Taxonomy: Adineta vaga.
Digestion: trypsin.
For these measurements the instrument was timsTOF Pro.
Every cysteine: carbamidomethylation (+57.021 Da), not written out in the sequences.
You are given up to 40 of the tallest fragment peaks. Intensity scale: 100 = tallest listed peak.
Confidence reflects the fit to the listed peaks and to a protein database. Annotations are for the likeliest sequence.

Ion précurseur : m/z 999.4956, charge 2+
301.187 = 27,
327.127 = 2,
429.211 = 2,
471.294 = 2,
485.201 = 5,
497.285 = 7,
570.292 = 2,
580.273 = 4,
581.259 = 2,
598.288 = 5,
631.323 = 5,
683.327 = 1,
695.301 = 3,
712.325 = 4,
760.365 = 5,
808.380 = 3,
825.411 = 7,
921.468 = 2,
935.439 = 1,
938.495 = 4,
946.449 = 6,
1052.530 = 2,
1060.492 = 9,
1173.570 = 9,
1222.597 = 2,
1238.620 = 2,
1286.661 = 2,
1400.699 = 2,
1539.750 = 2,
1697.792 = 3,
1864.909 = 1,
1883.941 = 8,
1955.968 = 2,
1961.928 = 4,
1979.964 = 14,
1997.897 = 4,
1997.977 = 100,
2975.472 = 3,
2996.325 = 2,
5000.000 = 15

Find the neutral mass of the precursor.
1996.977 Da, obtained as 2 × (m/z − 1.00728).

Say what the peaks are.
301.187 [y3+], 471.294 [y5+], 631.323 [y6+], 760.365 [y7+], 946.449 [y8+], 1060.492 [y9+], 1173.570 [y10+], 1286.661 [y11+], 1400.699 [y12+], 1883.941 [y17+], 327.127 [b3+], 485.201 [b5+], 598.288 [b6+], 712.325 [b7+], 825.411 [b8+], 938.495 [b9+], 1052.530 [b10+], 1238.620 [b11+], 1697.792 [b15+], 580.273 [b6-H2O+], 581.259 [b6-NH3+], 695.301 [b7-NH3+], 808.380 [b8-NH3+], 921.468 [b9-NH3+], 570.292 [a6+], 1997.977 [precursor+]

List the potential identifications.
NPDGTLNLLNWECGIPGK
Match confidence: 0.99
Other candidates: nothing close

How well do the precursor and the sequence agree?
m/z calculated: 999.4911. Resulting error: +4.5 ppm.

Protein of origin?
UBC core domain-containing protein (EDS130_LOCUS29209, A0A815BT20, Adineta ricciae), residues 31 to 48; the same sequence is also encoded elsewhere (other genes: 1).

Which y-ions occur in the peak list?
y3, y5, y6, y7, y8, y9, y10, y11, y12 and y17.